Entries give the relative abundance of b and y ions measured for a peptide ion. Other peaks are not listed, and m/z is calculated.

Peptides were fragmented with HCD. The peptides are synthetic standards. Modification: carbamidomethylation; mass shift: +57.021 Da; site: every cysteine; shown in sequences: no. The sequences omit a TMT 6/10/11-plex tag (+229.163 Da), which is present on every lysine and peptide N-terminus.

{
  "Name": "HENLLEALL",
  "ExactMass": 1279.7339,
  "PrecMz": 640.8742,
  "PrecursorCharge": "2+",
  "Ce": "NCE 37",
  "data": {"132.102": [3, "y1"], "245.186": [9, "y2"], "362.203": [100, "b4 2+"], "367.229": [7, "b1"], "418.745": [22, "b5 2+"], "483.266": [33, "b6 2+"], "496.272": [7, "b2"], "518.785": [4, "b7 2+"], "610.315": [24, "b3"], "723.399": [36, "b4"], "836.483": [10, "b5"], "965.525": [12, "b6"], "1036.562": [8, "b7"]}
}

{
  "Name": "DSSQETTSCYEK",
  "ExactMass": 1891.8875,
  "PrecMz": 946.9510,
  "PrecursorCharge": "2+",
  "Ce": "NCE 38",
  "data": {"345.197": [82, "b1"], "376.276": [100, "y1"], "432.229": [32, "b2"], "505.318": [36, "y2"], "519.261": [32, "b3"], "647.320": [39, "b4"], "668.382": [28, "y3"], "776.362": [53, "b5"], "828.412": [25, "y4"], "877.410": [29, "b6"], "915.444": [36, "y5"], "978.458": [19, "b7"], "1016.492": [25, "y6"], "1065.490": [10, "b8"], "1117.540": [26, "y7"], "1225.520": [9, "b9"], "1246.582": [13, "y8"], "1374.641": [5, "y9"], "1388.584": [6, "b10"], "1461.673": [6, "y10"], "1517.626": [10, "b11"], "1548.705": [9, "y11"]}
}

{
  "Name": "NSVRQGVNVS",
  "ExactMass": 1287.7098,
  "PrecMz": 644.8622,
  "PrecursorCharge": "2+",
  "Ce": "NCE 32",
  "data": {"205.118": [9, "y2"], "319.161": [4, "y3"], "344.213": [18, "b1"], "407.740": [4, "b5 2+"], "431.245": [8, "b2"], "485.785": [9, "b7 2+"], "530.314": [17, "b3"], "542.807": [100, "b8 2+"], "592.341": [67, "b9 2+"], "686.415": [7, "b4"], "759.411": [7, "y7"], "814.473": [4, "b5"], "858.479": [8, "y8"], "945.511": [17, "y9"], "970.563": [9, "b7"], "1084.606": [15, "b8"]}
}

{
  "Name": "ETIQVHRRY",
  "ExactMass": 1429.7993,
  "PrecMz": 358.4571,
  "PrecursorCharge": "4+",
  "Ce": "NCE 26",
  "data": {"316.175": [4, "y4 2+"], "359.213": [24, "b1"], "365.709": [22, "y5 2+"], "429.738": [100, "y6 2+"], "460.260": [67, "b2"], "486.280": [9, "y7 2+"], "573.345": [7, "b3"]}
}

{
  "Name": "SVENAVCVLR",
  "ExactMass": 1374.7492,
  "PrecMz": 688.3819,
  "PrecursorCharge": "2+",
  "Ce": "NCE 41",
  "data": {"175.119": [91, "y1"], "288.203": [14, "y2"], "317.202": [45, "b1"], "387.271": [10, "y3"], "416.271": [26, "b2"], "530.284": [8, "y9 2+"], "545.313": [35, "b3"], "547.302": [10, "y4"], "646.370": [7, "y5"], "659.356": [80, "b4"], "717.408": [10, "y6"], "730.393": [100, "b5"], "829.462": [41, "b6"], "831.451": [26, "y7"], "960.493": [13, "y8"], "989.492": [22, "b7"], "1059.562": [12, "y9"], "1088.561": [4, "b8"]}
}

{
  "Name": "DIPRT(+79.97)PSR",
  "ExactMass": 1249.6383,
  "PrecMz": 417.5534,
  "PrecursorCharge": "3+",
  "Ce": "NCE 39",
  "data": {"175.119": [73, "y1"], "180.106": [6, "y3 2+"], "262.151": [10, "y2"], "345.197": [100, "b1"], "356.221": [26, "b4 2+"], "359.204": [66, "y3"], "458.281": [59, "b2"]}
}